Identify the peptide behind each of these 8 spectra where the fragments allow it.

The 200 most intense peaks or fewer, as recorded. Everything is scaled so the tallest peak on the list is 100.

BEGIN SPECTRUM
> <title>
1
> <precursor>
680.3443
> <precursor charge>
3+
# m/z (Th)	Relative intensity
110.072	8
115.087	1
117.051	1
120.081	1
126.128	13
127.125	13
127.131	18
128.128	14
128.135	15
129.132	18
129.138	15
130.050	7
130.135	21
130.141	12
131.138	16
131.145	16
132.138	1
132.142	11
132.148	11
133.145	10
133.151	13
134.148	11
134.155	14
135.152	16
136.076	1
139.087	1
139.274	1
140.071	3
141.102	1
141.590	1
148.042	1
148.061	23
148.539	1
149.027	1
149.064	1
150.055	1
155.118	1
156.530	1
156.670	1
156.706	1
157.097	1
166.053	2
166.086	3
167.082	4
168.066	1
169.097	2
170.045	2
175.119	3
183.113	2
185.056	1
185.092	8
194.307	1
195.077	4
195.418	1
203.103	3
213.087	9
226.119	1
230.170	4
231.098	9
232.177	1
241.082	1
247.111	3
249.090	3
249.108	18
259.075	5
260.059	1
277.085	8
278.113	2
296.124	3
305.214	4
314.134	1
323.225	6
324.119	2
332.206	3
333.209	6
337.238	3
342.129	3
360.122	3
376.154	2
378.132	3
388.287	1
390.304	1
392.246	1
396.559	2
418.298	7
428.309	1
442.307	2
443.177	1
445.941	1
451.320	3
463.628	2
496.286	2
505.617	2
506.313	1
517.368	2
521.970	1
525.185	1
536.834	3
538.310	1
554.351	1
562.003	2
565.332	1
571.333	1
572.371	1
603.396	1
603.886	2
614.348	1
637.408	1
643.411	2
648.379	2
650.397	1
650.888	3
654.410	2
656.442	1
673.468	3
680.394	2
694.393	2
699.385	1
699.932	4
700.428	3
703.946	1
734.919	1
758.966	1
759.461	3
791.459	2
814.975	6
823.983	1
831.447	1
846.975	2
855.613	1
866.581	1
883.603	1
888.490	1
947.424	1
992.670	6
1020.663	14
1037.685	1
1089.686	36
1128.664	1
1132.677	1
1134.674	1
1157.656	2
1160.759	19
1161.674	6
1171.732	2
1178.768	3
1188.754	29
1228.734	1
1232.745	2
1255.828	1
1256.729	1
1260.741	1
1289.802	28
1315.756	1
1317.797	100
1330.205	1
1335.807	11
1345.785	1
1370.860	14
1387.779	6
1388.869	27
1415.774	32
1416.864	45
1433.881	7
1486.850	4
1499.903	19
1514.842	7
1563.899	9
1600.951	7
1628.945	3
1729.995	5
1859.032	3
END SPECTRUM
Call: [+304.2071]-LVRPLHS[+79.9663]VEVM[+15.9949]ETE, 0.99
Molecular formula: C79[13C]7H145N20[15N]2O30PS | Neutral mass: 2038.011 Da | Specificity: one end was not made by the enzyme
Fragment assignments:
* 1317.797 = b9-H3PO4
* 1416.864 = b10-H3PO4
* 1089.686 = b7-H3PO4
* 1415.774 = b9
* 1188.754 = b8-H3PO4
* 148.061 = y1
* 130.135 = reporter
* 127.131 = reporter
* 249.108 = y2
* 129.132 = reporter
* 131.145 = reporter
* 135.152 = reporter
* 131.138 = reporter
* 128.135 = reporter
* 129.138 = reporter
* 1020.663 = b6
* 128.128 = reporter
* 134.155 = reporter
* 127.125 = reporter
* 126.128 = reporter
* 133.151 = reporter
* 130.141 = reporter
* 132.142 = reporter
* 132.148 = reporter
* 134.148 = reporter
* 133.145 = reporter
* 231.098 = y2-H2O
* 1563.899 = b11-H3PO4
* 277.085 = internal M[+15.9949]E
* 110.072 = immonium H
* 130.050 = y1-H2O
* 1514.842 = b10
* 418.298 = b1
* 992.670 = a6
* 1387.779 = a9
* 259.075 = internal M[+15.9949]E-H2O
* 305.214 = cleaved tag
* 1486.850 = a10
* 337.238 = b3^2
* 247.111 = internal VM[+15.9949]
* 249.090 = internal M[+15.9949]E-CO
* 378.132 = internal M[+15.9949]ET
* 673.468 = b3
* 360.122 = internal M[+15.9949]ET-H2O
* 442.307 = b5^2
* 517.368 = b2
* 846.975 = b12-H3PO4^2
* 376.154 = internal EVM[+15.9949]
* 866.581 = b5-NH3
* 390.304 = a1
* 883.603 = b5
* 656.442 = b3-NH3
* 525.185 = y4
* 699.385 = b9-H2O^2
* 132.138 = reporter
* 855.613 = a5
* 831.447 = b11^2
* 149.064 = y1 M+1

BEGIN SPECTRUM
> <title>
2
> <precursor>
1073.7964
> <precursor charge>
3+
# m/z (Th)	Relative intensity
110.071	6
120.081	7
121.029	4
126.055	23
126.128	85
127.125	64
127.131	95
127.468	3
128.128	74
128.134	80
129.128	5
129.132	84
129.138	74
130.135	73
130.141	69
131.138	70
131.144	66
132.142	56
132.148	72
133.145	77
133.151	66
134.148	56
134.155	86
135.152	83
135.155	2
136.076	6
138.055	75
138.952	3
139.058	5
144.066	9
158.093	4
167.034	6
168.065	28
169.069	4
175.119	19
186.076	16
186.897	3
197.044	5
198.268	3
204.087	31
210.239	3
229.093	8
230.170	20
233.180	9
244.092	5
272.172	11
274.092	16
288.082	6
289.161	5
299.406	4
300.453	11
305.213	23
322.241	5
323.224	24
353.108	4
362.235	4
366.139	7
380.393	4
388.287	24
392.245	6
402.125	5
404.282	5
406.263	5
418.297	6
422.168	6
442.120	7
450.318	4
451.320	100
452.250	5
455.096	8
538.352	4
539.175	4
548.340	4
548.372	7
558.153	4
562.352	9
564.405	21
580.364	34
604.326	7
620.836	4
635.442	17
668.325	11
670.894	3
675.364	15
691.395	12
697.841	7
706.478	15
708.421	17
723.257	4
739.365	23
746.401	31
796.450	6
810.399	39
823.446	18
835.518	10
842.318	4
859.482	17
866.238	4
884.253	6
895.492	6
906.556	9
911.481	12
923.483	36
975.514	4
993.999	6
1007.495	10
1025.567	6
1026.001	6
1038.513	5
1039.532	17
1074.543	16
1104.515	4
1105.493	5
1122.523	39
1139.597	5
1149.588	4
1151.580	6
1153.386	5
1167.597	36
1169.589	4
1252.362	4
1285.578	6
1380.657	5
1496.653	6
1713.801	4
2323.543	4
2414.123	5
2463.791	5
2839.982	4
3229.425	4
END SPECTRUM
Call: [+304.2071]-M[+15.9949]SEAALNGNGDDLNNYDS[+79.9663]DDQEK[+304.2071], 0.99
Molecular formula: C115[13C]14H202N31[15N]4O56PS | Neutral mass: 3218.367 Da | Specificity: one end was not made by the enzyme
Fragment assignments:
* 451.320 = y1
* 127.131 = reporter
* 134.155 = reporter
* 126.128 = reporter
* 129.132 = reporter
* 135.152 = reporter
* 128.134 = reporter
* 133.145 = reporter
* 128.128 = reporter
* 129.138 = reporter
* 130.135 = reporter
* 132.148 = reporter
* 131.138 = reporter
* 130.141 = reporter
* 131.144 = reporter
* 133.151 = reporter
* 127.125 = reporter
* 132.142 = reporter
* 134.148 = reporter
* 810.399 = b5
* 1122.523 = y7-H3PO4
* 923.483 = b6
* 580.364 = y2
* 746.401 = b5-CH4SO
* 305.213 = cleaved tag
* 739.365 = b4
* 823.446 = y4
* 708.421 = y3
* 859.482 = b6-CH4SO
* 675.364 = b4-CH4SO
* 691.395 = y3-NH3
* 668.325 = b3
* 1007.495 = y6-H3PO4
* 562.352 = y2-H2O
* 229.093 = internal GNG
* 604.326 = b3-CH4SO
* 288.082 = internal GDD
* 136.076 = immonium Y
* 895.492 = a6
* 1285.578 = y8-H3PO4
* 452.250 = b1
* 129.128 = reporter
* 402.125 = internal NGDD
* 135.155 = reporter

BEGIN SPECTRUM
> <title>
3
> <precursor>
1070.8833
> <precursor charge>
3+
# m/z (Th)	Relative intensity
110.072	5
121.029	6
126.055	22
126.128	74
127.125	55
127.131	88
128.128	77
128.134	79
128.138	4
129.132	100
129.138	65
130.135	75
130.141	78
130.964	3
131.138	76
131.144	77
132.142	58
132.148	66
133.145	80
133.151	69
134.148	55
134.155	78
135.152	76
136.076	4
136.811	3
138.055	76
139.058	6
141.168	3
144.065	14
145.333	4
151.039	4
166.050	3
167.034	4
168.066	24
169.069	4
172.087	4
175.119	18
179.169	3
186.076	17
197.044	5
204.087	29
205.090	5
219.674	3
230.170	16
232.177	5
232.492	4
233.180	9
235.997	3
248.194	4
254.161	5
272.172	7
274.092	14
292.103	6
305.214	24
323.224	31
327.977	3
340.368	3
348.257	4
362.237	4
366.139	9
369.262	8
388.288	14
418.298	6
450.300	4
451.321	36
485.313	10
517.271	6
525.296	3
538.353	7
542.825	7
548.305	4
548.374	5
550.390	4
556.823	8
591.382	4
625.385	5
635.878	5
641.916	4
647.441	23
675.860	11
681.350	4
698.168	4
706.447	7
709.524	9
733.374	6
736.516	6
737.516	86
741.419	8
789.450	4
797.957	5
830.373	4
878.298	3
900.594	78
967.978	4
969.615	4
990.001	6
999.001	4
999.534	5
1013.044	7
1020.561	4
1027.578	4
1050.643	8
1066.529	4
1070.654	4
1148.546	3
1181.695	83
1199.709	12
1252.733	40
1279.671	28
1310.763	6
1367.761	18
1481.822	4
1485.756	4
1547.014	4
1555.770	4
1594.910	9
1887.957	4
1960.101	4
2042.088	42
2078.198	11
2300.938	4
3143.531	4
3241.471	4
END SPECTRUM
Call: [+304.2071]-K[+304.2071]PESPYGNLC[+45.9877]DAPDS[+79.9663]PRPVK[+304.2071] isolated at M+2, 0.90
Neutral mass: 3209.628 Da (M+2 peak)
Fragment assignments:
* 129.132 = reporter
* 127.131 = reporter
* 737.516 = b1
* 1181.695 = y8-H3PO4
* 133.145 = reporter
* 128.134 = reporter
* 900.594 = y5
* 130.141 = reporter
* 134.155 = reporter
* 128.128 = reporter
* 131.144 = reporter
* 131.138 = reporter
* 135.152 = reporter
* 130.135 = reporter
* 126.128 = reporter
* 133.151 = reporter
* 132.148 = reporter
* 129.138 = reporter
* 132.142 = reporter
* 127.125 = reporter
* 134.148 = reporter
* 1252.733 = y9-H3PO4
* 451.321 = y1
* 1279.671 = y8
* 305.214 = cleaved tag
* 647.441 = y3
* 675.860 = y9^2
* 485.313 = y6-H3PO4^2
* 709.524 = a1
* 1594.910 = b9
* 741.419 = b8^2
* 369.262 = b1^2
* 1050.643 = b4
* 542.825 = y7-H3PO4^2
* 1310.763 = b6
* 733.374 = y10^2
* 254.161 = internal PR
* 797.957 = b9^2
* 969.615 = y6-H3PO4
* 1481.822 = b8
* 550.390 = y2
* 789.450 = b9-NH3^2
* 136.076 = immonium Y
* 128.138 = reporter
* 525.296 = y6-H2O^2

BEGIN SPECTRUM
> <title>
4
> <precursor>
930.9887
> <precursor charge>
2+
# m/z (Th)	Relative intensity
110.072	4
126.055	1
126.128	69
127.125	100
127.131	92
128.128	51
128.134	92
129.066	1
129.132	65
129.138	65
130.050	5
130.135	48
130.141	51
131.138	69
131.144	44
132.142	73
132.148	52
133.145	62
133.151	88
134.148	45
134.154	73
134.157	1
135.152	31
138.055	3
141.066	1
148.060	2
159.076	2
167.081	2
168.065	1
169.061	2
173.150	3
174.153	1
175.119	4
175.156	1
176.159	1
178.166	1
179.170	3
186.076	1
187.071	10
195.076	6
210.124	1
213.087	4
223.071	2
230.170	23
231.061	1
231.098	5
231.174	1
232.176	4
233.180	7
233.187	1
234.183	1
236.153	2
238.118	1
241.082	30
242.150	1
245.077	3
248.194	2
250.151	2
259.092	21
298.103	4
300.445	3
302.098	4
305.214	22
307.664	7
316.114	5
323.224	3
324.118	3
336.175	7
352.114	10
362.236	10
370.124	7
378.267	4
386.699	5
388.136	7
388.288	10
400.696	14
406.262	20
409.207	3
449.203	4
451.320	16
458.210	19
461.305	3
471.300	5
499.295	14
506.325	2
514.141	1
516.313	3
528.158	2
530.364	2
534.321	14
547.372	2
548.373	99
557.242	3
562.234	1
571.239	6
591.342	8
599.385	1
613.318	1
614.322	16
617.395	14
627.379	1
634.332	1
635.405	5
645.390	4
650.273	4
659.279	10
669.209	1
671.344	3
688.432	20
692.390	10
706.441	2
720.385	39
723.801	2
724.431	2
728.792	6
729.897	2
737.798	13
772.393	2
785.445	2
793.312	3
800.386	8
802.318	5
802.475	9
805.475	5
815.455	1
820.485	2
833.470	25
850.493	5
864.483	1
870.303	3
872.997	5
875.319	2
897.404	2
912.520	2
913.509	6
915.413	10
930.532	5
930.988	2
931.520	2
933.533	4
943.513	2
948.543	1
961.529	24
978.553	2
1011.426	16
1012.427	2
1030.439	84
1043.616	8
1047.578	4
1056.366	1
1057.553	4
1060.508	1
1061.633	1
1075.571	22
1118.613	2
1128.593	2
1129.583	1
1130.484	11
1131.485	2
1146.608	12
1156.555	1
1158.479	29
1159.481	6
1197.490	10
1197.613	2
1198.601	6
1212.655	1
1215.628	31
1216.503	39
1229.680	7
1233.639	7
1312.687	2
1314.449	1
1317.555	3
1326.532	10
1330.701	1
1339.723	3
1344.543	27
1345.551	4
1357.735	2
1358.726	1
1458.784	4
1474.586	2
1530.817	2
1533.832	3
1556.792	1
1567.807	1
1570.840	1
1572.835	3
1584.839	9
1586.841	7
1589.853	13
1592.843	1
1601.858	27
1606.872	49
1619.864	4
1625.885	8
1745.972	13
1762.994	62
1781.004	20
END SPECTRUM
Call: [+304.2071]-TQGELQNAS[+79.9663]PK[+304.2071], 0.99
Molecular formula: C64[13C]14H132N17[15N]4O28P | Neutral mass: 1859.963 Da | Specificity: one end was not made by the enzyme
Fragment assignments:
* 127.125 = reporter
* 548.373 = y2
* 128.134 = reporter
* 127.131 = reporter
* 133.151 = reporter
* 132.142 = reporter
* 134.154 = reporter
* 131.138 = reporter
* 126.128 = reporter
* 129.138 = reporter
* 129.132 = reporter
* 133.145 = reporter
* 132.148 = reporter
* 130.141 = reporter
* 128.128 = reporter
* 130.135 = reporter
* 134.148 = reporter
* 131.144 = reporter
* 720.385 = b4
* 1215.628 = b9-H3PO4
* 135.152 = reporter
* 833.470 = b5
* 961.529 = b6
* 1075.571 = b7
* 305.214 = cleaved tag
* 406.262 = b1
* 688.432 = y4-H3PO4
* 451.320 = y1
* 534.321 = b2
* 617.395 = y3-H3PO4
* 1146.608 = b8
* 692.390 = a4
* 802.475 = y5-H3PO4
* 591.342 = b3
* 1043.616 = y7-H3PO4
* 1229.680 = y9-H3PO4
* 805.475 = a5
* 1057.553 = b7-H2O
* 933.533 = a6
* 378.267 = a1
* 1047.578 = a7
* 516.313 = b2-H2O
* 506.325 = a2
* 1312.687 = b10-H3PO4
* 930.988 = precursor^2
* 1128.593 = b8-H2O
* 943.513 = b6-H2O
* 1357.735 = y10-H3PO4
* 530.364 = y2-H2O
* 1118.613 = a8
* 134.157 = reporter
* 815.455 = b5-H2O

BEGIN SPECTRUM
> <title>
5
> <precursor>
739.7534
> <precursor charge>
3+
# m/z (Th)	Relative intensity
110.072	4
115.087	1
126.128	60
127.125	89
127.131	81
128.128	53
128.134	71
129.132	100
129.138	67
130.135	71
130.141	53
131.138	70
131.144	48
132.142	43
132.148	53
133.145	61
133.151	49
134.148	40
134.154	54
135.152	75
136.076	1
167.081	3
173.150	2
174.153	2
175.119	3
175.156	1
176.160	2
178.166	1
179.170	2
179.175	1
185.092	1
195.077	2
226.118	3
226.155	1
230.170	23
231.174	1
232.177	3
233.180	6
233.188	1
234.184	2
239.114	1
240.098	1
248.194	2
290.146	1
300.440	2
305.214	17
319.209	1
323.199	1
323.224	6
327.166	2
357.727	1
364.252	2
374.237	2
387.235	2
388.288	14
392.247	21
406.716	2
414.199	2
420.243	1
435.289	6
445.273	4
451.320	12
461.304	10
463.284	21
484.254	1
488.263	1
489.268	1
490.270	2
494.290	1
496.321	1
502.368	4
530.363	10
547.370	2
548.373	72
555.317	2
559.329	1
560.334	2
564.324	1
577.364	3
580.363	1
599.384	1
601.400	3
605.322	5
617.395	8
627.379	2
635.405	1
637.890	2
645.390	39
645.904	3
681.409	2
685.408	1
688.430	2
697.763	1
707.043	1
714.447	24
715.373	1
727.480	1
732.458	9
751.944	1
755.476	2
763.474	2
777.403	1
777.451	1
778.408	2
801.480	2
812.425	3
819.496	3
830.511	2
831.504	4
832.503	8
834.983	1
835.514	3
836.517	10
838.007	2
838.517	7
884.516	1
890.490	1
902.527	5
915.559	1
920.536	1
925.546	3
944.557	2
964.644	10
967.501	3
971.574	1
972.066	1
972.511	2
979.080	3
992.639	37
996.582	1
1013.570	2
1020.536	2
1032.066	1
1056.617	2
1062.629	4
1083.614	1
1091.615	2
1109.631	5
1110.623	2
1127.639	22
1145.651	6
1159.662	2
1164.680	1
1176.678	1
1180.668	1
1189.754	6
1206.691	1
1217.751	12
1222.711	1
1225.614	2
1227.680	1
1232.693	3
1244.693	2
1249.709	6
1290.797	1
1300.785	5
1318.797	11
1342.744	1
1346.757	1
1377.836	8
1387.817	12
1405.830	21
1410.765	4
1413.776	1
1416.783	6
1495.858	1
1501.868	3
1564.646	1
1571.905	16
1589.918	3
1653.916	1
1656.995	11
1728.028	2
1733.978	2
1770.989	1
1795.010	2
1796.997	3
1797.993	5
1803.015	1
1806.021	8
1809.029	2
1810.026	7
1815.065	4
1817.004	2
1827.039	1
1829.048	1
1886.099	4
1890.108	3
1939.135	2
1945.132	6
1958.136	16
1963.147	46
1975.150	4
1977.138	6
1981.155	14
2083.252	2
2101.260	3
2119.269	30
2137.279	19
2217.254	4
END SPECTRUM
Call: [+304.2071]-SAPK[+304.2071]PQTSPS[+79.9663]PK[+304.2071], 0.98
Molecular formula: C77[13C]21H165N18[15N]6O30P | Neutral mass: 2216.238 Da | Specificity: one end was not made by the enzyme
Fragment assignments:
* 129.132 = reporter
* 127.125 = reporter
* 127.131 = reporter
* 135.152 = reporter
* 548.373 = y2
* 128.134 = reporter
* 130.135 = reporter
* 131.138 = reporter
* 129.138 = reporter
* 133.145 = reporter
* 126.128 = reporter
* 134.154 = reporter
* 130.141 = reporter
* 128.128 = reporter
* 132.148 = reporter
* 133.151 = reporter
* 131.144 = reporter
* 132.142 = reporter
* 134.148 = reporter
* 992.639 = b4
* 714.447 = y4-H3PO4
* 1127.639 = y8-H3PO4
* 463.284 = b2
* 392.247 = b1
* 1405.830 = b8
* 305.214 = cleaved tag
* 1571.905 = b10-H3PO4
* 1217.751 = b6
* 1387.817 = b8-H2O
* 451.320 = y1
* 1656.995 = y10-H3PO4
* 1318.797 = b7
* 530.363 = y2-H2O
* 964.644 = a4
* 1377.836 = a8
* 617.395 = y3-H3PO4
* 435.289 = a2
* 1189.754 = a6
* 902.527 = y6-H3PO4
* 1300.785 = b7-H2O
* 445.273 = b2-H2O
* 2217.254 = precursor
* 226.118 = internal PQ
* 167.081 = internal SP-H2O
* 812.425 = y4
* 601.400 = internal APK[+304.2071]
* 755.476 = internal PK[+304.2071]PQ
* 1728.028 = y11-H3PO4
* 801.480 = y5-H3PO4
* 1225.614 = y8
* 364.252 = a1
* 560.334 = b3
* 414.199 = internal PQTS
* 327.166 = internal PQT
* 406.716 = y4^2
* 715.373 = y3
* 357.727 = y4-H3PO4^2
* 834.983 = b11-H3PO4^2
* 185.092 = internal SP
* 564.324 = y8-H3PO4^2
* 751.944 = b9^2
* 1290.797 = a7

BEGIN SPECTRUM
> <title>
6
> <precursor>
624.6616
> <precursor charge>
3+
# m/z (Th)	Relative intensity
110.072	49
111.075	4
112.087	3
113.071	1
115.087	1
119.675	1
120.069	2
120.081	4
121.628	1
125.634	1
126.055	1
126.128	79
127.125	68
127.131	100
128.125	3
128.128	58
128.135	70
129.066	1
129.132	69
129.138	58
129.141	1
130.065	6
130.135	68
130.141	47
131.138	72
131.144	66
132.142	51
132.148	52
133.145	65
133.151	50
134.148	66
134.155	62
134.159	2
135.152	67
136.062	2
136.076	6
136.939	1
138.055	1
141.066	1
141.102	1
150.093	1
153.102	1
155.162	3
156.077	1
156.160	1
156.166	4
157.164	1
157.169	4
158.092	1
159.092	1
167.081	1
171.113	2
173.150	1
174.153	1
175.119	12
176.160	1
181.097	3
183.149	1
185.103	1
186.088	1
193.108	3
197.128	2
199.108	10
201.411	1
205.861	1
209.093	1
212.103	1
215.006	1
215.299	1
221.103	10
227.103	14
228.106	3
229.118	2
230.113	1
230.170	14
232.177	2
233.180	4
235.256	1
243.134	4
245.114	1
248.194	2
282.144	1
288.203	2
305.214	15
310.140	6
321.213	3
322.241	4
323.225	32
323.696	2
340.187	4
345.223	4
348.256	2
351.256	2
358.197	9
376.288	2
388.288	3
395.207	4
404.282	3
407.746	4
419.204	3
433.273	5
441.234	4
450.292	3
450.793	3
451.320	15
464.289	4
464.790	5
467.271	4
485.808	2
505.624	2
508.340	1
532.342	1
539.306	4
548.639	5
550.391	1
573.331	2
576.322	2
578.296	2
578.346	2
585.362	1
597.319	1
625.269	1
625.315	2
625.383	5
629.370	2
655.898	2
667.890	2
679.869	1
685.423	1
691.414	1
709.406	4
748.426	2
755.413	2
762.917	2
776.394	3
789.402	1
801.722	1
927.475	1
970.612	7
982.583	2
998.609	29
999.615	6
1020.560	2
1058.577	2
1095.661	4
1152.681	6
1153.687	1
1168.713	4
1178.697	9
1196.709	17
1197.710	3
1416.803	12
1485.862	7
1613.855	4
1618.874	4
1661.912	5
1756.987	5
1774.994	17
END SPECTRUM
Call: [+304.2071]-RGQAPLAPTHT[+79.9663]PEL, 0.95; else [+304.2071]-RGQAPLAPT[+79.9663]HTPEL, 0.05
The doubt is over which residue is modified.
Molecular formula: C73[13C]7H132N21[15N]2O26P | Neutral mass: 1870.963 Da | Specificity: one end was not made by the enzyme
Fragment assignments (first sequence):
* 127.131 = reporter
* 126.128 = reporter
* 131.138 = reporter
* 128.135 = reporter
* 129.132 = reporter
* 130.135 = reporter
* 127.125 = reporter
* 135.152 = reporter
* 134.148 = reporter
* 131.144 = reporter
* 133.145 = reporter
* 134.155 = reporter
* 129.138 = reporter
* 128.128 = reporter
* 132.148 = reporter
* 132.142 = reporter
* 133.151 = reporter
* 110.072 = immonium H
* 130.141 = reporter
* 998.609 = b7
* 1196.709 = b9
* 305.214 = cleaved tag
* 1416.803 = b11-H3PO4
* 1178.697 = b9-H2O
* 358.197 = y3
* 970.612 = a7
* 999.615 = b7 M+1
* 1095.661 = b8
* 441.234 = y4-H3PO4
* 407.746 = b5^2
* 340.187 = y3-H2O
* 1168.713 = a9
* 243.134 = y2-H2O
* 111.075 = immonium H M+1
* 464.289 = b6^2
* 1197.710 = b9 M+1
* 128.125 = reporter
* 776.394 = y7-H3PO4
* 112.087 = immonium R-NH3
* 629.370 = b3-NH3
* 578.296 = y5-H3PO4
* 134.159 = reporter
* 129.141 = reporter

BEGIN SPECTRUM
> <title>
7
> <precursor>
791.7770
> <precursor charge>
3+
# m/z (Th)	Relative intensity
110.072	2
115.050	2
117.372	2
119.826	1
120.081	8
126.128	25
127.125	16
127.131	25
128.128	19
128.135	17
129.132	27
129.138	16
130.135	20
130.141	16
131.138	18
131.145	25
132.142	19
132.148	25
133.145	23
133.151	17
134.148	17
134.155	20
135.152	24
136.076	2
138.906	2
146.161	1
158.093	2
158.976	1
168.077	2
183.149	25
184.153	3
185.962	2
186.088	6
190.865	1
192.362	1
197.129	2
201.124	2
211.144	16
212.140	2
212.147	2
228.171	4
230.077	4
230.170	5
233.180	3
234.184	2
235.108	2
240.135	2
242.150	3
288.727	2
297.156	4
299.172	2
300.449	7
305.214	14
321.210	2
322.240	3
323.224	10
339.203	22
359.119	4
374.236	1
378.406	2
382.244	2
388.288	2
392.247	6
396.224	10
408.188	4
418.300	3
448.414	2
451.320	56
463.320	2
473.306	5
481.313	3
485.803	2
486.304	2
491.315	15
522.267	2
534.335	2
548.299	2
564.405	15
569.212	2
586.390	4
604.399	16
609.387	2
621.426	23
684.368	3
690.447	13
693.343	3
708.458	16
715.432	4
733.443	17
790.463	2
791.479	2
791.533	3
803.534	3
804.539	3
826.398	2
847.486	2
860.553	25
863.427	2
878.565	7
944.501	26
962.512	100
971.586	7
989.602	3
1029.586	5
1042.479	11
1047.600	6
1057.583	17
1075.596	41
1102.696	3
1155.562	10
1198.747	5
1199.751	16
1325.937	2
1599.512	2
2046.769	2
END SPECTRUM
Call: [+304.2071]-SVLEGGDIPLQGLS[+79.9663]GLK[+304.2071] isolated at M+2, 0.98
Molecular formula: C90[13C]14H178N21[15N]4O34P | Neutral mass: 2372.309 Da (M+2 peak)
Fragment assignments:
* 962.512 = b7
* 451.320 = y1
* 1075.596 = b8
* 129.132 = reporter
* 944.501 = b7-H2O
* 127.131 = reporter
* 860.553 = y6-H3PO4
* 183.149 = internal IP-CO
* 132.148 = reporter
* 131.145 = reporter
* 126.128 = reporter
* 135.152 = reporter
* 133.145 = reporter
* 621.426 = y3
* 339.203 = internal PLQ
* 130.135 = reporter
* 134.155 = reporter
* 128.128 = reporter
* 132.142 = reporter
* 131.138 = reporter
* 733.443 = b4
* 133.151 = reporter
* 128.135 = reporter
* 1057.583 = b8-H2O
* 134.148 = reporter
* 211.144 = internal IP
* 604.399 = b3
* 129.138 = reporter
* 1199.751 = y9-H3PO4 M+1
* 130.141 = reporter
* 127.125 = reporter
* 564.405 = y2
* 491.315 = b2
* 305.214 = cleaved tag
* 690.447 = y4-H3PO4
* 396.224 = internal PLQG
* 186.088 = internal QG
* 392.247 = b1
* 1047.600 = a8
* 1198.747 = y9-H3PO4
* 473.306 = b2-H2O
* 230.077 = internal GGD
* 359.119 = internal EGGD
* 715.432 = b4-H2O
* 586.390 = b3-H2O
* 184.153 = internal IP-CO M+1
* 242.150 = internal LQ
* 804.539 = y5-H3PO4 M+1
* 803.534 = y5-H3PO4
* 463.320 = a2
* 115.050 = internal GG
* 158.093 = internal QG-CO
* 299.172 = internal LQG
* 847.486 = b6
* 212.147 = internal IP M+1

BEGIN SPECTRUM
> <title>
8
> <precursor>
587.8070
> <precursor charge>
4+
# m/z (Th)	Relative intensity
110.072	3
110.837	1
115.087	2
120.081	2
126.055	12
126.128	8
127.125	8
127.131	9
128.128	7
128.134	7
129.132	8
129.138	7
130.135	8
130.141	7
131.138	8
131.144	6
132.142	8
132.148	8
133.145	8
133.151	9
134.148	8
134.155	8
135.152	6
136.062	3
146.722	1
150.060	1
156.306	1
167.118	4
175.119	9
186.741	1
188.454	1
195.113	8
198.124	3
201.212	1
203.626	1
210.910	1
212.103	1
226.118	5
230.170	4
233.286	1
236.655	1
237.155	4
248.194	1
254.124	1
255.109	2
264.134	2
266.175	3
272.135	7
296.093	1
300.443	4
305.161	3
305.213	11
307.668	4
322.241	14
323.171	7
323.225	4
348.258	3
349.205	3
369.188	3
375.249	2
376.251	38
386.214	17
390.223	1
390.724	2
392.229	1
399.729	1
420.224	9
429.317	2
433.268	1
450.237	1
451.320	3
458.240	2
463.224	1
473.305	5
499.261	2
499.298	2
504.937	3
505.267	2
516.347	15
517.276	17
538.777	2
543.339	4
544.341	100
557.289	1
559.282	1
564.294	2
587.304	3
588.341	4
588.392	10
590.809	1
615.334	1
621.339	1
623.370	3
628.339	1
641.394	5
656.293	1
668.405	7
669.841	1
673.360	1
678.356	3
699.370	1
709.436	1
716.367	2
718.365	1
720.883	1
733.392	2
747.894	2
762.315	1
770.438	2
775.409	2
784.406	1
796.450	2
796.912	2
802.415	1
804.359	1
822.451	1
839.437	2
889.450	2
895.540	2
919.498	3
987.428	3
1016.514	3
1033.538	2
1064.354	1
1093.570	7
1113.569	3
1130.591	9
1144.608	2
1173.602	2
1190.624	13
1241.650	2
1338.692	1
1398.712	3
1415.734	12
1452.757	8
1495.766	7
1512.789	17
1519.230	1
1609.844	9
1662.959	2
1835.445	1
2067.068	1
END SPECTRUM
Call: [+304.2071]-APWEPTPSAPPARWGHGAR isolated at M+3, 0.25; else [+304.2071]-LYSQSSDGAMRVARAFER, 0.15
More than one sequence is compatible with the scan.
Neutral mass: 2347.199 Da (M+3 peak)
Fragment assignments (first sequence):
* 376.251 = b1
* 305.213 = cleaved tag
* 420.224 = y7^2
* 127.131 = reporter
* 175.119 = y1
* 133.151 = reporter
* 126.128 = reporter
* 131.138 = reporter
* 129.132 = reporter
* 133.145 = reporter
* 132.148 = reporter
* 134.155 = reporter
* 134.148 = reporter
* 127.125 = reporter
* 132.142 = reporter
* 130.135 = reporter
* 129.138 = reporter
* 128.128 = reporter
* 128.134 = reporter
* 130.141 = reporter
* 131.144 = reporter
* 135.152 = reporter
* 473.305 = b2
* 110.072 = immonium H
* 348.258 = a1
* 1241.650 = b9
* 839.437 = y7
* 1338.692 = b10

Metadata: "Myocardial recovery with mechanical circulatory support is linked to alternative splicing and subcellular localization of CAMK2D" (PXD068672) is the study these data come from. The biological material was derived from Homo sapiens. The study looks for molecular signatures of myocardial recovery after left ventricular assist device (LVAD) support in heart failure. Paired pre- and post-LVAD left ventricular samples from responders and non-responders, plus non-failing control hearts, were profiled by TMTpro quantitative proteomics and phosphoproteomics. Proteins were subjected to digestion with trypsin. Acquisition was done on Q Exactive HF-X. Multiply charged fragments may be listed at their singly charged m/z, since the data were charge-deconvoluted.